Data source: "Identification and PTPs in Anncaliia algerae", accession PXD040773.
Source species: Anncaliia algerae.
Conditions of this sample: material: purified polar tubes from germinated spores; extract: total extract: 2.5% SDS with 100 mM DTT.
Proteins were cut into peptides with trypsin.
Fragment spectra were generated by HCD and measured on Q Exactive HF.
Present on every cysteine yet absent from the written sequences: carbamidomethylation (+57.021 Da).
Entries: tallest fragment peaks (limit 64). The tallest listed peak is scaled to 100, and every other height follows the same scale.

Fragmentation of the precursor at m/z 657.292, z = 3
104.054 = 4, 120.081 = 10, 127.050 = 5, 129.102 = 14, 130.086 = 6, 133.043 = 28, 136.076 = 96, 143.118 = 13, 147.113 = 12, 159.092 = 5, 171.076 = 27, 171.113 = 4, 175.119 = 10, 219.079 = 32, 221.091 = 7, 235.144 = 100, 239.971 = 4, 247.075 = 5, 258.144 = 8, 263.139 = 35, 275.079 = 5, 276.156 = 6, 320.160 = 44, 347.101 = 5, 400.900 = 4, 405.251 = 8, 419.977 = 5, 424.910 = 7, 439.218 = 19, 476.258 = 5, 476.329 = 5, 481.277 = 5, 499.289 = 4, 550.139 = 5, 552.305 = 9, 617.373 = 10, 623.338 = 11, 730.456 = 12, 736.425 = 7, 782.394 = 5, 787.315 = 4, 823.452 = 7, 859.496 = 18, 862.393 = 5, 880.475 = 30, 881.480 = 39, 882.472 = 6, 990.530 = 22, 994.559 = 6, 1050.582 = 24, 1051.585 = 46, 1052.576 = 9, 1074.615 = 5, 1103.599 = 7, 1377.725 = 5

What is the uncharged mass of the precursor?
It is 1968.854 Da, since (m/z − 1.00728) × 3 gives that value.

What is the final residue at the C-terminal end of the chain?
It is arginine (R).

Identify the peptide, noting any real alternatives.
DMCGGCDALMELNSLKR
Chance of being right: 0.99
Other candidates: none

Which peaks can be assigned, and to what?
104.054,M immonium
133.043,C(cam) immonium
175.119,y1
219.079,a2
247.075,b2
617.373,y5
730.456,y6
782.394,y14++
859.496,y7
862.393,y15++
990.530,y8

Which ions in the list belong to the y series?
y1, y5, y6, y7, y8, y14 and y15.

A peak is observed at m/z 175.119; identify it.
mz=175.119; ion=y1; description=the last residue (R), charge 1+